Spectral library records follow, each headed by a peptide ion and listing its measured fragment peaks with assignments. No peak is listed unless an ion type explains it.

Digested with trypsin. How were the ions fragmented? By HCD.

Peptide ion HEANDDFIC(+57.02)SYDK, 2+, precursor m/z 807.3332
239.115; 0.50 a2
249.099; 0.33 b2-H2O
262.141; 0.29 y2
267.109; 1.00 b2
320.136; 0.22 b3-H2O
425.204; 0.20 y3
512.237; 0.30 y4
672.267; 0.51 y5
682.243; 0.20 b6
785.349; 0.17 y6
829.308; 0.34 b7
932.423; 0.18 y7
942.397; 0.28 b8
1047.458; 0.13 y8
1347.562; 0.43 y11
1476.604; 0.20 y12
1477.596; 0.21 y12 M+1
Reliability: 99%